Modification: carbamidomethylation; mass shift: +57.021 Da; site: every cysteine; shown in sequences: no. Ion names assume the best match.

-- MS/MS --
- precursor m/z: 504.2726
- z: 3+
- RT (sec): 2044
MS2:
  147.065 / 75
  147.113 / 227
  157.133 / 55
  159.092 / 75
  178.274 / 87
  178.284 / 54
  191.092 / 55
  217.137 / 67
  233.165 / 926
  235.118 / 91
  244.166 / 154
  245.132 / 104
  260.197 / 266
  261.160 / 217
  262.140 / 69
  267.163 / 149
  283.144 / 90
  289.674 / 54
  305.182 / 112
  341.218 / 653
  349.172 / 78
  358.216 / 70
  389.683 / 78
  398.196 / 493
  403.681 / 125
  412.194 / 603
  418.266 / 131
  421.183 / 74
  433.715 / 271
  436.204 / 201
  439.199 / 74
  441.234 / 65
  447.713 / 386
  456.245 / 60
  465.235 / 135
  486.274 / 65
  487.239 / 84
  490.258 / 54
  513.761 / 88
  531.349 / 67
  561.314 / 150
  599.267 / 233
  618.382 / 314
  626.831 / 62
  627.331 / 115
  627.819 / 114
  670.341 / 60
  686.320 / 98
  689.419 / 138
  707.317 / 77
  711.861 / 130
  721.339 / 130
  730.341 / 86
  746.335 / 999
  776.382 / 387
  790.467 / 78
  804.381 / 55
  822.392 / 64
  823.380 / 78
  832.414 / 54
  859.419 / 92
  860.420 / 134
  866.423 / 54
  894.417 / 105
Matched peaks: 147.113 is y1, 305.182 is y3, 418.266 is y4, 531.349 is y5, 561.314 is b5, 618.382 is y6, 689.419 is y7, 721.339 is b6, 790.467 is y8, 804.381 is b7-H2O, 822.392 is b7
Best hit: SGRIFCTASLIGTK
Match probability: 0.90
Other contenders: n/a
Elemental formula: C65H111N19O20S | Intensity explained: 14% | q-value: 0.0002 | Organism: Homo sapiens | Observed mass: 1509.796 Da

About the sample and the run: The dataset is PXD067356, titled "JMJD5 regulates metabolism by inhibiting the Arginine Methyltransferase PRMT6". The study's record names Homo sapiens and Mus musculus. The sample: genotype: JMJD5 catalytically dead mutant. Protein cleavage by trypsin. Run on Orbitrap Fusion Lumos, fragmented with HCD.